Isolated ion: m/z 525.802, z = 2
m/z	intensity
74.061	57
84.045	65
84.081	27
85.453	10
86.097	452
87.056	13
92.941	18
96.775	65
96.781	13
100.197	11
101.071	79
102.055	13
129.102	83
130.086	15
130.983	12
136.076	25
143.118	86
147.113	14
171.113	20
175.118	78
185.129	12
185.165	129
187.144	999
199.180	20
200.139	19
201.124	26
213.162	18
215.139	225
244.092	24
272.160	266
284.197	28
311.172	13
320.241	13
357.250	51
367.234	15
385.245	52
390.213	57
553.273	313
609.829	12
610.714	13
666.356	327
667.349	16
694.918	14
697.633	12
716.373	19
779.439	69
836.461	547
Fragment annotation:
187.144  a2
836.461  y7
86.097  imm(L/I)
666.356  y5
553.273  y4
272.160  b3
215.139  b2
143.118  int. LG-CO
101.071  imm(Q)
175.118  y1
779.439  y6
84.045  imm(Q-NH3)
390.213  y3
74.061  a1
385.245  b4
357.250  a4
284.197  int. LGL
136.076  imm(Y)
171.113  int. LG
367.234  b4-H2O
Candidates, best first:
1. TLGLIYSQR (prob. 0.99)
PTMs: none | Theoretical neutral mass: 1049.5869 Da | Cleavages seen: 6 of 8 | Protein match: Adenylosuccinate lyase (purB, P12047) | Location: 348-356 | Taxon: Bacillus subtilis | Neutral mass: 1049.589 Da | Order taken from the database: T1-L2, S7-Q8

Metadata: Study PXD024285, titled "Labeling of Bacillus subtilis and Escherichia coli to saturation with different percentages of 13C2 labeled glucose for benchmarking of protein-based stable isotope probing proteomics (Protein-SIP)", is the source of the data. Species in the dataset: Escherichia coli and Bacillus subtilis subsp. subtilis 6051-HGW. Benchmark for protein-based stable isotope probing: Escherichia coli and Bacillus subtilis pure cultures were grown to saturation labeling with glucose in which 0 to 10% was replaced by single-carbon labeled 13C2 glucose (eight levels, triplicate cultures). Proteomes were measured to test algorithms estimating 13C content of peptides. Conditions of this sample: strain: ATCC 6051; material: cells; medium: Bacillus minimal medium with glucose; treatment: glucose-2-13C labeling; dose: 0% 13C2 glucose (natural abundance). Proteins were digested with trypsin. Spectra were recorded on Q Exactive Plus using HCD fragmentation.